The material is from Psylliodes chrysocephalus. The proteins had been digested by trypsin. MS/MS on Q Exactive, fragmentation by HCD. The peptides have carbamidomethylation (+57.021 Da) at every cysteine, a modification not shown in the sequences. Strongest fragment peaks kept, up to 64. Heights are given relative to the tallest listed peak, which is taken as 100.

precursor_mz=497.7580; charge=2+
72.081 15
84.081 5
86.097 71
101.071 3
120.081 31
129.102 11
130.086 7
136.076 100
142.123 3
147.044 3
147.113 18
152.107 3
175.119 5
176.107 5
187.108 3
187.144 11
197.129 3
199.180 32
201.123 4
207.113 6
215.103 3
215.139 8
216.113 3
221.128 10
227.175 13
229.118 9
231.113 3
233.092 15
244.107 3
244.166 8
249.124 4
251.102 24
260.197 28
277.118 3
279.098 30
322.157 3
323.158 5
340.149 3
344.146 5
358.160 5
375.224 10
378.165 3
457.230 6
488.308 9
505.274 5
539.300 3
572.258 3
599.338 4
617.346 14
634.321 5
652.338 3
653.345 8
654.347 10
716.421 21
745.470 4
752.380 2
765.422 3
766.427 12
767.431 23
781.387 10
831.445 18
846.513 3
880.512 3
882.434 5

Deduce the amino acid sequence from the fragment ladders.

The precursor ion at m/z 497.7580 carries charge 2+, so its neutral mass is 993.501 Da.

Reading the y ions from the C-terminus, with water plus a proton (19.018) as the start:
y1 147.113: +128.095 = K
y2 260.197: +113.084 = L/I
y3 375.224: +115.027 = D
y4 488.308: +113.084 = L/I
y5 617.346: +129.038 = E
y6 716.421: +99.075 = V
y7 831.445: +115.024 = D
Spacing between the final y ion and MH+: 163.06 = Y

b series from the N-terminal end, starting value H+ (1.007):
b2 279.098: +278.091 = a gap that could be D + Y, or F + M, or M + M(+15.99)
b3 378.165: +99.067 = V

The matching peptide is YDVEIDLK; 993.502 Da is its calculated mass. Note that the steps do not separate L from I.

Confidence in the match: almost certain, 99%
Ion assignments: 72.081 is imm(V), 84.081 is imm(K-NH3), 86.097 is imm(L/I), 129.102 is y(1)-H2O, 130.086 is y(1)-NH3, 136.076 is imm(Y), 147.113 is y(1), 187.108 is int DV-CO, 201.123 is int VE-CO, 215.103 is int DV, 229.118 is int VE, 251.102 is a(2), 260.197 is y(2), 279.098 is b(2), 340.149 is int EID-H2O, 344.146 is int DVE, 358.160 is int EID, 375.224 is y(3), 378.165 is b(3), 457.230 is int DVEI, 488.308 is y(4), 599.338 is y(5)-H2O, 617.346 is y(5), 716.421 is y(6), 831.445 is y(7)